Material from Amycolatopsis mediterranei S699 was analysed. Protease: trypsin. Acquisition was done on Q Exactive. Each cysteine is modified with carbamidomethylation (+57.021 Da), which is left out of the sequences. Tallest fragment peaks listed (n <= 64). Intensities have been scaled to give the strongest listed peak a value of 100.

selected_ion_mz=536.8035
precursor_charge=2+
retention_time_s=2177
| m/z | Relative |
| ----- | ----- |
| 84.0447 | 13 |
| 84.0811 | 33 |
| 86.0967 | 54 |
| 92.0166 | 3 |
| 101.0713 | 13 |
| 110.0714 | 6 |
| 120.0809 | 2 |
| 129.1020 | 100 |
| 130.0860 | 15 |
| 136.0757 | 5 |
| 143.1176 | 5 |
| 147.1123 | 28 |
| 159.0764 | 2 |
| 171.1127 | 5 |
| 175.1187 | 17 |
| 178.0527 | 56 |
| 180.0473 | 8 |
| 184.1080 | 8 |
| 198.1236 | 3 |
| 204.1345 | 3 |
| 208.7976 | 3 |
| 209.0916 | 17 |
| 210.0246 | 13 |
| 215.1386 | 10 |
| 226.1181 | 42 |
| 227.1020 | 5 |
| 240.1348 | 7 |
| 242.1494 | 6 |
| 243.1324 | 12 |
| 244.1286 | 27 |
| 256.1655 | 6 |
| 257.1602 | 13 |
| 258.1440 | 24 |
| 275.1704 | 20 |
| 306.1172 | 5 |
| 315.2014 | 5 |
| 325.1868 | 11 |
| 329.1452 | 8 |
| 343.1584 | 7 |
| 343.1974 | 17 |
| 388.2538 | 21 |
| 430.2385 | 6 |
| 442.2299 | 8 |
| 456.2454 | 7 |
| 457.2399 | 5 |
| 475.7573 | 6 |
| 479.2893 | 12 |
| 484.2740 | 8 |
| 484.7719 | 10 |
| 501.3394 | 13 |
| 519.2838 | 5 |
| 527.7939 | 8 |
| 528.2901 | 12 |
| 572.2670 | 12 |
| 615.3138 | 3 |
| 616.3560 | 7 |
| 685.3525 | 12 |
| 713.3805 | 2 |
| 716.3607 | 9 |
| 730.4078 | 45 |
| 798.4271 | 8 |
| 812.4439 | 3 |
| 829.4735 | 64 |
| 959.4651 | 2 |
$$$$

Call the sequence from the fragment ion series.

For precursor m/z 536.8035 and charge 2+: neutral mass 1071.592 Da.

y-ion series, C-terminus onward, starting at 19.018 (water plus a proton):
y1 147.1123: +128.0945 = K
y2 275.1704: +128.0581 = Q
y3 388.2538: +113.0834 = L/I
y4 501.3394: +113.0856 = L/I
y6 730.4078: +229.0684 = maybe D + N; order not shown
y7 829.4735: +99.0657 = V
From: last y ion; to: whole peptide (MH+); difference: 243.13 = maybe D + K, or R + S; order not shown

b series, reading in from the N-terminus, initial value a proton (1.007):
b2 244.1286: +243.1213 = maybe D + K, or R + S; order not shown
b3 343.1974: +99.0688 = V
b4 457.2399: +114.0425 = N
b5 572.2670: +115.0271 = D
b6 685.3525: +113.0855 = L/I
b7 798.4271: +113.0746 = L/I
Remaining mass between the last b ion and MH+ - H2O: 256.16 = maybe K + Q; order not shown

Combined: <gap 243.1213>VNDLLQK. These steps give only the mass of each gap. L is written for L/I.

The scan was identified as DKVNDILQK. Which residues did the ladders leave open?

The gap of 243.1213 is DK, calculated 243.122.
Its calculated mass is 1071.592 Da, and the precursor gives 1071.592.

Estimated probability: 99%
Peak identities: 147.1123 (y1), 275.1704 (y2), 388.2538 (y3), 501.3394 (y4), 730.4078 (y6), 829.4735 (y7), 479.2893 (y8²⁺), 244.1286 (b2), 343.1974 (b3), 457.2399 (b4), 572.2670 (b5), 685.3525 (b6), 798.4271 (b7), 129.1020 (y1-H2O), 130.0860 (y1-NH3), 257.1602 (y2-H2O), 258.1440 (y2-NH3), 713.3805 (y6-NH3), 812.4439 (y7-NH3), 226.1181 (b2-H2O), 227.1020 (b2-NH3), 325.1868 (b3-H2O), 315.2014 (a3), 527.7939 (precursor-H2O²⁺), 528.2901 (precursor-NH3²⁺), 242.1494 (int. LQ), 329.1452 (int. VND), 343.1584 (int. NDI), 442.2299 (int. VNDI), 456.2454 (int. NDIL), 84.0447 (imm(Q-NH3)), 84.0811 (imm(K-NH3)), 86.0967 (imm(L/I)), 101.0713 (imm(Q))